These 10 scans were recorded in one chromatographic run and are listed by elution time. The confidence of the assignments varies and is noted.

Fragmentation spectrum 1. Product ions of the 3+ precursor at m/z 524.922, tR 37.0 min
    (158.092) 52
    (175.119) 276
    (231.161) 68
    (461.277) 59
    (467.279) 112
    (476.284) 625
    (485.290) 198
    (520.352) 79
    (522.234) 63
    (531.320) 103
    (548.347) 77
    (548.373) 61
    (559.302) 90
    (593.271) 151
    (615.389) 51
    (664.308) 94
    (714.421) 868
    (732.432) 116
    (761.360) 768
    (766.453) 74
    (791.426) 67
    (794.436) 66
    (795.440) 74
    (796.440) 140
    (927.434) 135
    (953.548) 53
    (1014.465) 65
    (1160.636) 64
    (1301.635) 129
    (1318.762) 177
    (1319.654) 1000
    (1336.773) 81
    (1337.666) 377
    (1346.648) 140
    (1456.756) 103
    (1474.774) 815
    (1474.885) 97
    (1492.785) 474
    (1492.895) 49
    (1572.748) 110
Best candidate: (tmtpro)-RSPS(ph)PAAMSER [99%]
Chemical formula: C55[13C]7H107N18[15N]2O23PS
Fragment ions:
714.42 → b(4)-H3PO4
761.36 → y(7)
175.12 → y(1)
593.27 → y(5)
927.43 → y(9)-H3PO4
1572.75 → precursor
531.32 → b(2)-NH3
664.31 → y(6)
520.35 → a(2)
548.35 → b(2)
231.16 → b(1) 2+
1014.47 → y(10)-H3PO4
522.23 → y(4)
953.55 → b(7)-H3PO4
158.09 → y(1)-NH3

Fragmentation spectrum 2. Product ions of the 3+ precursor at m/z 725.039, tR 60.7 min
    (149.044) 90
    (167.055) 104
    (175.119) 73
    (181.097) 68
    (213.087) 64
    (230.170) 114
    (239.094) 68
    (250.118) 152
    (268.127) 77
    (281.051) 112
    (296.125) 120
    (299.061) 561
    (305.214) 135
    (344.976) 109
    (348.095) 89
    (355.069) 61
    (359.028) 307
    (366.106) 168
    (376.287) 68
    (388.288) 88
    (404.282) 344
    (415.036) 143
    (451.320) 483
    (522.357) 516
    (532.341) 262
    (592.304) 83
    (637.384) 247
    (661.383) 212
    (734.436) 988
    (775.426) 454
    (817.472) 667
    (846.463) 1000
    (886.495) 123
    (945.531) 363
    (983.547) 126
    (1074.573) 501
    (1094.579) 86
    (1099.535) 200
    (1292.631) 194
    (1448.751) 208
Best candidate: (tmtpro)-VQENAVEPST(ph)PDAK(tmtpro) [90%] / (tmtpro)-VQENAVEPS(ph)TPDAK(tmtpro) [5%]
Too few site-determining ions to place the modification firmly.
Chemical formula: C78[13C]14H152N19[15N]4O34P
Fragment ions under the best match:
846.46 → b(5)
734.44 → y(4)
817.47 → y(5)-H3PO4
522.36 → y(2)
1074.57 → b(7)
451.32 → y(1)
775.43 → b(4)
945.53 → b(6)
404.28 → b(1)
532.34 → b(2)
637.38 → y(3)
661.38 → b(3)
1099.54 → y(7)
366.11 → int PST(ph)
305.21 → intact tag
348.10 → int PST(ph)-H2O
376.29 → a(1)
213.09 → int PD

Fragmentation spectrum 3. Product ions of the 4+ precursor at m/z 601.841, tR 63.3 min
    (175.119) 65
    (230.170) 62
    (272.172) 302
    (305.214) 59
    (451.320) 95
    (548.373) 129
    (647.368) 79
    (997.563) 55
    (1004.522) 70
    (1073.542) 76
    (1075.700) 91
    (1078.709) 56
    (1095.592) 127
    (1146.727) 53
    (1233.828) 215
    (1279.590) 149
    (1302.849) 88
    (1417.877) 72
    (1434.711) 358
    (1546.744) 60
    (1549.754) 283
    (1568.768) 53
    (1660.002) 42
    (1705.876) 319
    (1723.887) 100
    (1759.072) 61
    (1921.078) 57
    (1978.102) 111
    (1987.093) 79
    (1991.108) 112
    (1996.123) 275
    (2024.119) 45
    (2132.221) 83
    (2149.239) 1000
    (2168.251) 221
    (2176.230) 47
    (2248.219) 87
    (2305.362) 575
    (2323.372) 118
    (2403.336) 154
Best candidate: (tmtpro)-AGDVLEDS(ph)PK(tmtpro)RPK(tmtpro) [99%]
Chemical formula: C84[13C]21H178N21[15N]6O33P
Fragment ions:
1233.83 → y(5)
548.37 → y(2)
451.32 → y(1)
1302.85 → y(6)-H3PO4
647.37 → b(4)
1073.54 → b(8)-H3PO4
1417.88 → y(7)-H3PO4
1004.52 → b(7)
1759.07 → y(10)-H3PO4
305.21 → intact tag
1660.00 → y(9)-H3PO4

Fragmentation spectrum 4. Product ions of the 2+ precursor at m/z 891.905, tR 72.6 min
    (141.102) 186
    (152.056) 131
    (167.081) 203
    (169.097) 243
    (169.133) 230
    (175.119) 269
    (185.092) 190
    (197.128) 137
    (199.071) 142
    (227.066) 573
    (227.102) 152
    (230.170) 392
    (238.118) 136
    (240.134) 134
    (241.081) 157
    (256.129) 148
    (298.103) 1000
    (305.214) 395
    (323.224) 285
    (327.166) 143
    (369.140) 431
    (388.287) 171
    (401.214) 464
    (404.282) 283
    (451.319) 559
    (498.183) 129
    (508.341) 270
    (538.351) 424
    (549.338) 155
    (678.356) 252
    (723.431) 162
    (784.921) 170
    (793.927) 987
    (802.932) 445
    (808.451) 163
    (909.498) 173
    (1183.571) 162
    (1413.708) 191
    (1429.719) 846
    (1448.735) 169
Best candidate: (tmtpro)-VTS(ph)FSTPPT(ph)PER [30%] / (tmtpro)-VTSFS(ph)TPPT(ph)PER [25%] / (tmtpro)-VT(ph)SFSTPPT(ph)PER [20%] / (tmtpro)-VTSFST(ph)PPT(ph)PER [10%]
Too few site-determining ions to place the modification firmly.
Fragment ions under the best match:
401.21 → y(3)
305.21 → intact tag
404.28 → b(1)
175.12 → y(1)
678.36 → y(6)-H3PO4
909.50 → b(6)-H3PO4
808.45 → b(5)-H3PO4
1183.57 → b(8)-H2O

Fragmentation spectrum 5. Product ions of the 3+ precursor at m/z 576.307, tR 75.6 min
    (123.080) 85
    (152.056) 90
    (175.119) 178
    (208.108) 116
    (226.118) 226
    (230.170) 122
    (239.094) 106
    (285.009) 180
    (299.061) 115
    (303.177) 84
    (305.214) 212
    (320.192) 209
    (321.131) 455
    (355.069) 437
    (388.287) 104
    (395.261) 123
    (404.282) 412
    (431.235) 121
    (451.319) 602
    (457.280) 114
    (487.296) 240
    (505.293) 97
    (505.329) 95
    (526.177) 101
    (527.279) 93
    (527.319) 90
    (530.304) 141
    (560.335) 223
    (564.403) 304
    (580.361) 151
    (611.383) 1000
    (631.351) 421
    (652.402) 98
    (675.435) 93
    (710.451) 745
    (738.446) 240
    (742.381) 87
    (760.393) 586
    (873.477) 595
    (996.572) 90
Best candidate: (tmtpro)-VSS(ph)PVLETVQQR [85%] / (tmtpro)-VS(ph)SPVLETVQQR [10%]
Too few site-determining ions to place the modification firmly.
Chemical formula: C65[13C]7H125N18[15N]2O26P
Fragment ions under the best match:
873.48 → y(7)
760.39 → y(6)
631.35 → y(5)
404.28 → b(1)
560.34 → b(3)-H3PO4
305.21 → intact tag
175.12 → y(1)
530.30 → y(4)
431.24 → y(3)
742.38 → y(6)-H2O
303.18 → y(2)

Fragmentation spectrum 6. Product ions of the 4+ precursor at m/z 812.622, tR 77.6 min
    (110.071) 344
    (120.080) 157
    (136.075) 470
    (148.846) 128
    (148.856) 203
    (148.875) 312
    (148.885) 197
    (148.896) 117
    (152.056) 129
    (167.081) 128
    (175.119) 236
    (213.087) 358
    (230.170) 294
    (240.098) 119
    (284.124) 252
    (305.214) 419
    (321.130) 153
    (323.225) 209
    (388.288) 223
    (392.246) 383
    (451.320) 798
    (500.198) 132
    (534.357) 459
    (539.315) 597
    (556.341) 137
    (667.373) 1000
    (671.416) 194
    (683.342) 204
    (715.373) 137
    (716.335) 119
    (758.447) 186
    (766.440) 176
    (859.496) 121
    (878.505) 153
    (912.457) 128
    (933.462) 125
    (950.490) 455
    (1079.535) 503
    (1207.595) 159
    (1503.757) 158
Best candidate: (tmtpro)-SFQVS(ph)DEQYPDATDEDLTSHM(ox)K(tmtpro) [90%]
Chemical formula: C123[13C]14H210N29[15N]4O53PS
Fragment ions:
667.37 → b(3)
451.32 → y(1)
539.32 → b(2)
1079.54 → b(7)-H3PO4
136.08 → immonium Y
534.36 → y(2)-CH4SO
950.49 → b(6)-H3PO4
305.21 → intact tag
392.25 → b(1)
213.09 → int PD
110.07 → immonium H
284.12 → int PDA
671.42 → y(3)-CH4SO
758.45 → y(4)-CH4SO
766.44 → b(4)
1207.60 → b(8)-H3PO4
1503.76 → y(11)-CH4SO
120.08 → immonium F
500.20 → int PDATD
859.50 → y(5)-CH4SO

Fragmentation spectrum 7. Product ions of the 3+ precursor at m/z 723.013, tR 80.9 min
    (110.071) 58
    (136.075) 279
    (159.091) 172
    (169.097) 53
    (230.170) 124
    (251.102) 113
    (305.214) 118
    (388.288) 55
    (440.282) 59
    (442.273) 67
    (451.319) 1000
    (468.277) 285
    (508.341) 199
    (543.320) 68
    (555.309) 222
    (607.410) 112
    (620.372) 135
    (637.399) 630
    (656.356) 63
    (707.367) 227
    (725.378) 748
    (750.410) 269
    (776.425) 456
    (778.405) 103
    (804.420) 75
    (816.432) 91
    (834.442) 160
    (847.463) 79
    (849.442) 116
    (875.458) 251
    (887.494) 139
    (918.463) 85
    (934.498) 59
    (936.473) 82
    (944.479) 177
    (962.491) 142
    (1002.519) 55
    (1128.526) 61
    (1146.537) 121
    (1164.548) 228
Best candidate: (tmtpro)-YSTS(ph)PASSDYSWK(tmtpro) [90%]
Chemical formula: C82[13C]14H142N17[15N]4O33P
Fragment ions:
451.32 → y(1)
725.38 → b(4)-H3PO4
637.40 → y(2)
468.28 → b(1)
136.08 → immonium Y
555.31 → b(2)
159.09 → immonium W
887.49 → y(4)
620.37 → y(2)-NH3
305.21 → intact tag
251.10 → int YS
656.36 → b(3)
440.28 → a(1)
1002.52 → y(5)
169.10 → int PA

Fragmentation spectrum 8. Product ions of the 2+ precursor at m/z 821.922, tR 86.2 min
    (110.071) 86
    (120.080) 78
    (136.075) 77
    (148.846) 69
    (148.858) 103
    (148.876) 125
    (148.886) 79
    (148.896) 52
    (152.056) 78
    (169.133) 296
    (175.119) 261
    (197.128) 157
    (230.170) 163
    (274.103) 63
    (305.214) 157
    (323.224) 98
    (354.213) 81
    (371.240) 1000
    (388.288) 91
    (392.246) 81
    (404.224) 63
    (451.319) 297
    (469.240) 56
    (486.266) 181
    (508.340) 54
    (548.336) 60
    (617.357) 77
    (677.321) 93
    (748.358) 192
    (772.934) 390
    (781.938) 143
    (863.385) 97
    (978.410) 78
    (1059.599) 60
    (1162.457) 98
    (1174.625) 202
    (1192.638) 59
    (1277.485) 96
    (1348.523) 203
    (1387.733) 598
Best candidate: (tmtpro)-SGVS(ph)ITIDDPVR [85%] / (tmtpro)-SGVSIT(ph)IDDPVR [10%]
Too few site-determining ions to place the modification firmly.
Chemical formula: C61[13C]7H117N16[15N]2O26P
Fragment ions under the best match:
371.24 → y(3)
772.93 → precursor-H3PO4 2+
175.12 → y(1)
1174.63 → b(9)-H3PO4
486.27 → y(4)
305.21 → intact tag
354.21 → y(3)-NH3
392.25 → b(1)
617.36 → b(4)-H3PO4
1059.60 → b(8)-H3PO4
548.34 → b(3)
469.24 → y(4)-NH3

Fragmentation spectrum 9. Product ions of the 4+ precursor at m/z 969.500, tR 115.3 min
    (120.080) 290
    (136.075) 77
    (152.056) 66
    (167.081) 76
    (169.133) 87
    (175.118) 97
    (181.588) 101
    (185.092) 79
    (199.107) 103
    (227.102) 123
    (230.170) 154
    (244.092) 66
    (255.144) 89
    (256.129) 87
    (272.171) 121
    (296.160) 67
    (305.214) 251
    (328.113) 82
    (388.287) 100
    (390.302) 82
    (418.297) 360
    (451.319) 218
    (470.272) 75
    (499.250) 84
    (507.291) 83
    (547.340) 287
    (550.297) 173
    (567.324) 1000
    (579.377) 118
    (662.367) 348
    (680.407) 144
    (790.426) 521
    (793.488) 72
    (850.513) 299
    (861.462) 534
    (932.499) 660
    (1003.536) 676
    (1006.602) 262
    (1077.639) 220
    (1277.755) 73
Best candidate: (tmtpro)-LEDQAAAPSSGGLGSLT(ph)PSAAGSTSSLAGVGLLPPTPR [25%] / (tmtpro)-LEDQAAAPS(ph)SGGLGSLTPSAAGSTSSLAGVGLLPPTPR [10%] / (tmtpro)-LEDQAAAPSS(ph)GGLGSLTPSAAGSTSSLAGVGLLPPTPR [10%] / (tmtpro)-LEDQAAAPSSGGLGS(ph)LTPSAAGSTSSLAGVGLLPPTPR [10%]
Too few site-determining ions to place the modification firmly.
Fragment ions under the best match:
567.32 → y(5)
1003.54 → b(7)
932.50 → b(6)
861.46 → b(5)
790.43 → b(4)
418.30 → b(1)
662.37 → b(3)
850.51 → y(8)
547.34 → b(2)
1006.60 → y(10)
305.21 → intact tag
1077.64 → y(11)
550.30 → y(5)-NH3
680.41 → y(6)
272.17 → y(2)
199.11 → int PT
175.12 → y(1)
255.14 → y(2)-NH3
256.13 → int APS
499.25 → int PSSGGL
390.30 → a(1)
185.09 → int PS
167.08 → int PS-H2O
470.27 → y(4)
1277.76 → y(13)
793.49 → y(7)
296.16 → int PPT
244.09 → int DQ

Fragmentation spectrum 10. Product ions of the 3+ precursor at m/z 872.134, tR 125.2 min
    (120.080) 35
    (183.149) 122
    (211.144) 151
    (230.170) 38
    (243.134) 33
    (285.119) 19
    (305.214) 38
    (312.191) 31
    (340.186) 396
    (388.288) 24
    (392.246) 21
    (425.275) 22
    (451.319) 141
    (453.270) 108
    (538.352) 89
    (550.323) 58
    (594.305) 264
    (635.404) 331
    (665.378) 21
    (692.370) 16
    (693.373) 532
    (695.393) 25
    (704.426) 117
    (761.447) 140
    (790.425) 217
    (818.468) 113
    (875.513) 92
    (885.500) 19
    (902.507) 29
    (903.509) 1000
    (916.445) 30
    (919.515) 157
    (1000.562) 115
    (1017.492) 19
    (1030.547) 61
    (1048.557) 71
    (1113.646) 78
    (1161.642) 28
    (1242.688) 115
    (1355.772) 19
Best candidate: (tmtpro)-SSDVPLPLELLETGGS(ph)PSK(tmtpro) [99%]
Chemical formula: C100[13C]14H191N22[15N]4O40P
Fragment ions:
903.51 → b(6)
693.37 → b(4)
340.19 → int PLE
635.40 → y(3)
594.31 → b(3)
790.43 → b(5)
919.52 → y(7)-H3PO4
211.14 → int PL
451.32 → y(1)
761.45 → y(5)-H3PO4
183.15 → int PL-CO
704.43 → y(4)-H3PO4
1000.56 → b(7)
1242.69 → b(9)
818.47 → y(6)-H3PO4
453.27 → int LPLE
875.51 → a(6)
538.35 → y(2)
1113.65 → b(8)
1048.56 → y(8)-H3PO4
550.32 → int PLPLE
305.21 → intact tag
243.13 → int LE
916.45 → y(6)
1161.64 → y(9)-H3PO4
695.39 → int PLELLE
392.25 → b(1)
665.38 → a(4)
1355.77 → b(10)
885.50 → b(6)-H2O
1017.49 → y(7)

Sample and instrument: Derived from Mus musculus. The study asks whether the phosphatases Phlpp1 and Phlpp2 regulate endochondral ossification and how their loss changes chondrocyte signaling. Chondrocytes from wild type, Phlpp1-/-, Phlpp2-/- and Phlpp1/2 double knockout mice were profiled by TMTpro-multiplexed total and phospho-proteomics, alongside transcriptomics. Sample conditions: material: chondrocytes; extract: phosphopeptide enriched (Fe-NTA); fraction: 12. Proteolysis: trypsin. Measured on Orbitrap Fusion Lumos.